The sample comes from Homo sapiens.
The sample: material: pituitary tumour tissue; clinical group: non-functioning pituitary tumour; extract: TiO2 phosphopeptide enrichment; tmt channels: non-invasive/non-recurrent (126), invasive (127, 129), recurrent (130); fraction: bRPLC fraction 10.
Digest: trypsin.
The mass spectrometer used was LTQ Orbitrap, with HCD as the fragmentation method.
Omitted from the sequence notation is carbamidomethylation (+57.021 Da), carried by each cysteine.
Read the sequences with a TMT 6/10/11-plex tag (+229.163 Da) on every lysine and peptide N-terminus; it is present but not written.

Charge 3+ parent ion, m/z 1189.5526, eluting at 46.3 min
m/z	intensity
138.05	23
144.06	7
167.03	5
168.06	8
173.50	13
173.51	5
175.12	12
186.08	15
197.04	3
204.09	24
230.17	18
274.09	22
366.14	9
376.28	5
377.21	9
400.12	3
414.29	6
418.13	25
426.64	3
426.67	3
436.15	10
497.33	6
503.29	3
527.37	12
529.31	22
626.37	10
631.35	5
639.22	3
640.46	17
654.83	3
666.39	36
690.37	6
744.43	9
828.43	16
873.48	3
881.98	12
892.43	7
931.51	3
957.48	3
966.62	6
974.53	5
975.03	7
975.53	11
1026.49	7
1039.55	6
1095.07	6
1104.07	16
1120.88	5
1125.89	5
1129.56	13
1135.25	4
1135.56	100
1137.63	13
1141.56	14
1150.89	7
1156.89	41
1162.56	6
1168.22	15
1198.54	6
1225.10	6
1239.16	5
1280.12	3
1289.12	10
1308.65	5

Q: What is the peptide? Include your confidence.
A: M(+15.99)LAESDES(+79.97)GDEESVSQTDKTELQNTLR, probability 95%

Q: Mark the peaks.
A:
y1	175.12
tag ion	230.17
b1	377.21
b3-64	497.33
y4	503.29
b4-64	626.37
y5	631.35
y9^2	666.39
b4	690.37
y6	744.43
b6-64	828.43
y7	873.48
y13^2	881.98
b6	892.43
y14^2	931.51
b7-64	957.48
y8	974.53
y15^2	975.03
y15^2 13C	975.53
y16^2	1039.55
y17-18^2	1095.07
y17^2	1104.07
p-98^3	1156.89
p-64^3	1168.22
y21-98^2	1289.12

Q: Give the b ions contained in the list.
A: b1, b4 and b6.

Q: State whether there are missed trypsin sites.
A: The missed-cleavage count is 1, with no cut after K19.